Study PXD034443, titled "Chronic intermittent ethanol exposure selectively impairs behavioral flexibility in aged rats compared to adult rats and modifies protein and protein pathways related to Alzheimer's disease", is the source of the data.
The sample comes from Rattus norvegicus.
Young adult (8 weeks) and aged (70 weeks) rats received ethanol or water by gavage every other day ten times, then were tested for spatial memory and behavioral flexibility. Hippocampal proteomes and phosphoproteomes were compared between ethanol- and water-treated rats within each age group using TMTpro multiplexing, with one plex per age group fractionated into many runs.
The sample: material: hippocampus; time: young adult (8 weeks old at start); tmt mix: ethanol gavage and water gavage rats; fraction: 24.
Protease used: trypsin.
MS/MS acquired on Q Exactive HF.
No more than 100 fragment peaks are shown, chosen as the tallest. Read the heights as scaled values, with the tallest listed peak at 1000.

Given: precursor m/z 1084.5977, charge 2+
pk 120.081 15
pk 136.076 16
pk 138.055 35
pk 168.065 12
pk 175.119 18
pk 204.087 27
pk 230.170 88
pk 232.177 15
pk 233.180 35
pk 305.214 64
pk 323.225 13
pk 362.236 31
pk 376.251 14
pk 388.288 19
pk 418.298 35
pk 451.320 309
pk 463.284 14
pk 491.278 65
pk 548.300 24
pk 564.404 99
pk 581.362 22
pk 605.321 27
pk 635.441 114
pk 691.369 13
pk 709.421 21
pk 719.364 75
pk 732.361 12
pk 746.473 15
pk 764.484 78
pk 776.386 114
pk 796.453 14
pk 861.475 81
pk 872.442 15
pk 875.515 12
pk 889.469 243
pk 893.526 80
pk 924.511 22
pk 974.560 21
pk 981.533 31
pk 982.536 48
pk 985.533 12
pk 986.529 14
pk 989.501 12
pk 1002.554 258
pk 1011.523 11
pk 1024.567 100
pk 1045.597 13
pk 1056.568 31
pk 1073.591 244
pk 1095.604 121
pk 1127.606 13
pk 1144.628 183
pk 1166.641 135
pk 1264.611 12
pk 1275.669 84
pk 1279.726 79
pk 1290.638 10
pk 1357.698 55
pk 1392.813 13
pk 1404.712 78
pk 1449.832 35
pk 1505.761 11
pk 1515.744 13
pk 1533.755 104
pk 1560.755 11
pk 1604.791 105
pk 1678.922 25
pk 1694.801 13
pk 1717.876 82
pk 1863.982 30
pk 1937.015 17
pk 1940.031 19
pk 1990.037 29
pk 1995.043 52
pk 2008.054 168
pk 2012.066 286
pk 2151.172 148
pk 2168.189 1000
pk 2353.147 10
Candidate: [TMTpro]-GEGGNGLLAAMEEAIK[TMTpro]
Match probability: 0.99
PTMs: a TMTpro tag on the N-terminus and a TMTpro tag on K16 | Elemental formula: C81[13C]14H160N20[15N]4O30S | Error: +0.2 ppm | Share of listed intensity explained: 75% | Bond coverage: 15 of 15 | Residues whose order the peaks leave open: none
Labelled peaks: 2168.189 precursor, 451.320 y1, 1002.554 b8, 1073.591 b9, 889.469 b7, 1144.628 b10, 1166.641 y8, 1095.604 y7, 776.386 b6, 635.441 y3, 1604.791 b14, 1533.755 b13, 1024.567 y6, 564.404 y2, 1275.669 b11, 1717.876 b15, 861.475 a7, 893.526 y5, 1279.726 y9, 764.484 y4, 1404.712 b12, 719.364 b5, 491.278 b2, 305.214 whole tag, 1449.832 y11, 1056.568 b9-NH3, 362.236 b1, 605.321 b4, 548.300 b3, 974.560 a8, 872.442 b7-NH3, 746.473 y4-H2O, 986.529 b8-NH3+i, 463.284 a2, 1392.813 y10, 1127.606 b10-NH3, 1045.597 a9, 691.369 a5, 1515.744 b13-H2O, 985.533 b8-NH3, 875.515 y5-H2O, 1505.761 a13